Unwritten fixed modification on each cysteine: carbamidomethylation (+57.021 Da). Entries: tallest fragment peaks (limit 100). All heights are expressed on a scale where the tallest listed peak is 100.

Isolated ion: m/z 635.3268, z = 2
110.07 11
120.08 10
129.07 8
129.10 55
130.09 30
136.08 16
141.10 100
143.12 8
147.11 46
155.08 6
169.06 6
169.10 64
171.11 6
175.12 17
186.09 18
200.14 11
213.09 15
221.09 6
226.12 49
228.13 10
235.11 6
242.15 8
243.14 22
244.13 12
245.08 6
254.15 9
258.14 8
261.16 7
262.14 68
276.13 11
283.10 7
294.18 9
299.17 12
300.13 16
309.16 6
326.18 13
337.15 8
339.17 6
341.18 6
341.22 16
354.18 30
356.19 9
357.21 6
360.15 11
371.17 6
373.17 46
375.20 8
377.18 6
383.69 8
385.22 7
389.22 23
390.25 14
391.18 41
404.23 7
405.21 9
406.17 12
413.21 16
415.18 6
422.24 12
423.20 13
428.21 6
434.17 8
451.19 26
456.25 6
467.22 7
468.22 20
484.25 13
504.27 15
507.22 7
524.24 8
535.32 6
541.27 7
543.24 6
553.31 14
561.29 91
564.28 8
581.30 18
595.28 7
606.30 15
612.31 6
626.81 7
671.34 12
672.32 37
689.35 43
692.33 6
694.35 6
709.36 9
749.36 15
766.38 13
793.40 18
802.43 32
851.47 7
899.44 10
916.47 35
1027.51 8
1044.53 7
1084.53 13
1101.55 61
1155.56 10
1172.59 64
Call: PAGQNLQGIEDK
Estimated probability: 99%
Close rivals: none
Modifications: none; Chemical formula: C53H88N16O20; Monoisotopic mass: 1268.6361 Da; Precursor error: +2.3 ppm; Bonds covered: 11 of 11; Neutral mass: 1268.639 Da; Residues whose order the peaks leave open: none
Matched peaks: y1 at 147.11, y2 at 262.14, y3 at 391.18, y4 at 504.27, y5 at 561.29, y6 at 689.35, y7 at 802.43, y8 at 916.47, y9 at 1044.53, y10 at 1101.55, y11 at 1172.59, b2 at 169.10, b3 at 226.12, b4 at 354.18, b5 at 468.22, b6 at 581.30, b7 at 709.36, b8 at 766.38, y1-H2O at 129.10, y1-NH3 at 130.09, y2-H2O at 244.13, y3-H2O at 373.17, y6-H2O at 671.34, y6-NH3 at 672.32, y8-NH3 at 899.44, y9-NH3 at 1027.51, y10-NH3 at 1084.53, y11-NH3 at 1155.56, b4-NH3 at 337.15, b5-NH3 at 451.19, b6-NH3 at 564.28, b7-NH3 at 692.33, b8-NH3 at 749.36, a2 at 141.10, a4 at 326.18, a6 at 553.31, precursor-NH3^2+ at 626.81, int AG at 129.07, int GI-CO at 143.12, int GI at 171.11, int GQ at 186.09, int NL-CO at 200.14, int NL at 228.13, int LQ at 242.15, int ED at 245.08, int LQG at 299.17, int GQN at 300.13, int QNL at 356.19, int AGQN at 371.17, int GQNL at 413.21, int GIED at 415.18, int QGIE at 428.21, int QNLQ at 484.25

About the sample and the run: Material from Homo sapiens was analysed. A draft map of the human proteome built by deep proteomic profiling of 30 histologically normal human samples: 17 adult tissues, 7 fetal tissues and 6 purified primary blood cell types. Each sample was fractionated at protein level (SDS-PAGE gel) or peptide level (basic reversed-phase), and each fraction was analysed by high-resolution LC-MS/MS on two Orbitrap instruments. The sample: clinical group: histologically normal; time: adult; material: B cells; extract: basic reversed-phase peptide fractionation; method: basic reversed-phase fractionation, LTQ Orbitrap Elite; fraction: 18. The proteins had been digested by trypsin. Fragmentation method: HCD.